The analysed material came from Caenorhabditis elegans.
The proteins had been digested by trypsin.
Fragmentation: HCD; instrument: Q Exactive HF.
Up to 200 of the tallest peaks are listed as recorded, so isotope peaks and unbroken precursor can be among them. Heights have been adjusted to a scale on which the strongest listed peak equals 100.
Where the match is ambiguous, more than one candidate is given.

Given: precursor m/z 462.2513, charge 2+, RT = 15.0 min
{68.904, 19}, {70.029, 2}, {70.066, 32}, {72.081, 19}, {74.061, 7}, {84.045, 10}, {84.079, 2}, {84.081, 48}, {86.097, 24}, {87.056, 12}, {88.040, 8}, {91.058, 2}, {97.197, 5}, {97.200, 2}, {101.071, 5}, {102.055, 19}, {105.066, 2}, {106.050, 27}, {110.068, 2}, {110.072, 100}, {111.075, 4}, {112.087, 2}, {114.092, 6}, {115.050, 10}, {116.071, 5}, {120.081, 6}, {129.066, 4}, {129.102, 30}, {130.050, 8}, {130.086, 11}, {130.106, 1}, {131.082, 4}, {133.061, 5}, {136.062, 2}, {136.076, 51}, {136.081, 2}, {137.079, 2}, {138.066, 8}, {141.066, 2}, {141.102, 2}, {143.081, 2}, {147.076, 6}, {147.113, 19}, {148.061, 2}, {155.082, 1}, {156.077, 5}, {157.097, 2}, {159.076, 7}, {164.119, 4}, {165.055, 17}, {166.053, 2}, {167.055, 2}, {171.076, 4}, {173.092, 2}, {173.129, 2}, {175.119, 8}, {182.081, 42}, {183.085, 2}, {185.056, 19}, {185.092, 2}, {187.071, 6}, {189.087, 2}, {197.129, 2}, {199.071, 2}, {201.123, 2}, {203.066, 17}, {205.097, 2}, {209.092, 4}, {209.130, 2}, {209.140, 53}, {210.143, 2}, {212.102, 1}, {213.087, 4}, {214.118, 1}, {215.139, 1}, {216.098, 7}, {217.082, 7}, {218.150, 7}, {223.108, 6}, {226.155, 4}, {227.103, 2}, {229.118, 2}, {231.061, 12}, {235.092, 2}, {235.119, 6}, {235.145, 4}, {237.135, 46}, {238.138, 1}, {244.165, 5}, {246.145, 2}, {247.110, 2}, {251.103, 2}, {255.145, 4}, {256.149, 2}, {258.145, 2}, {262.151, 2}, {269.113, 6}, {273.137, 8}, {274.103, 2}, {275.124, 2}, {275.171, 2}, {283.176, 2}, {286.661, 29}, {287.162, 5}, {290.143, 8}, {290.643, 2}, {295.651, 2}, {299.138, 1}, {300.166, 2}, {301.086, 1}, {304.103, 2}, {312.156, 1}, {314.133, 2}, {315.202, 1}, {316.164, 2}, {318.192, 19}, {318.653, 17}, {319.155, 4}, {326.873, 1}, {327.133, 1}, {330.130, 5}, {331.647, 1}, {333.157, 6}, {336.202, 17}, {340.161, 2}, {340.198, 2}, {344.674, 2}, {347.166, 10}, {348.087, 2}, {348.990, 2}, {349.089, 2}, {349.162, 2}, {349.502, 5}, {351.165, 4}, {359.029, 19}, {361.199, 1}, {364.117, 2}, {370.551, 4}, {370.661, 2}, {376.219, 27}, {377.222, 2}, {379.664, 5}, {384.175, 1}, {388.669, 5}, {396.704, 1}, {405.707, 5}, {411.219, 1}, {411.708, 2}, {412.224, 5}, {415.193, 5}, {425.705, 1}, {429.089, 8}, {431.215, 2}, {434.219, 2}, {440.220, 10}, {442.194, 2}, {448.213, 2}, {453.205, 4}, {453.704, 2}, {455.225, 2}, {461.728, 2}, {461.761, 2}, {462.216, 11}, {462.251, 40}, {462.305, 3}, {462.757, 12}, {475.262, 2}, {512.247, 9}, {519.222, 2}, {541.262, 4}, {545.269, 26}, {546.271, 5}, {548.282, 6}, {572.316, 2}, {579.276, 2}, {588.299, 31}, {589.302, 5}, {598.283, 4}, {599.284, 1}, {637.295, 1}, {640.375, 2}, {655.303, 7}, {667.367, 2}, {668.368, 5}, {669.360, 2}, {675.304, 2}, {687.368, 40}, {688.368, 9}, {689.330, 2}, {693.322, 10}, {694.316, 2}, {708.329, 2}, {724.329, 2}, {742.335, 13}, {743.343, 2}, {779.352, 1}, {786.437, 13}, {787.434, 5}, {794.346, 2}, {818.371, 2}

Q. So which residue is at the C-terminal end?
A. Lysine, K.

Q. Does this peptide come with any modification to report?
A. No, none to report.

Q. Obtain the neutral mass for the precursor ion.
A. It comes to 922.488 Da, via (m/z − 1.00728) × 2.

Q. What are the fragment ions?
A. 70.07 (Imm-P); 72.08 (Imm-V); 74.06 (Imm-T); 84.08 (Imm-K-NH3); 88.04 (Imm-D); 110.07 (Imm-H); 111.08 (Imm-H isotope); 129.10 (y1-H2O); 130.09 (y1-NH3); 130.11 (y1-H2O isotope); 147.11 (y1); 201.12 (y2-NH3); 209.14 (a2); 210.14 (a2 isotope); 218.15 (y2); 237.14 (b2); 238.14 (b2 isotope); 258.15 (y3-NH3); 274.10 (internal DTG); 275.17 (y3); 312.16 (internal VPD); 314.13 (internal PDT); 316.16 (b6-H2O++); 318.19 (b3-H2O); 336.20 (b3); 344.67 (b7-H2O++); 376.22 (y4); 377.22 (y4 isotope); 442.19 (internal PDTGA); 462.25 (precursor++); 462.76 (precursor++ isotope); 548.28 (b5); 588.30 (y6); 589.30 (y6 isotope); 669.36 (y7-H2O); 687.37 (y7); 688.37 (y7 isotope); 786.44 (y8); 787.43 (y8 isotope)

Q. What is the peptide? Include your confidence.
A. HVVPDTGAK, probability 0.99

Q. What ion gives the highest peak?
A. The ion Imm-H gives the peak at m/z 110.072; it corresponds to the immonium ion of histidine.

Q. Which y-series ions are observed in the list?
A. y1, y2, y3, y4, y6, y7 and y8.

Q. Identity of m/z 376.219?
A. For m/z 376.219, the assignment is y4: the last 4 residues (TGAK), charge 1+.

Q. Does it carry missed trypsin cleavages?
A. Zero.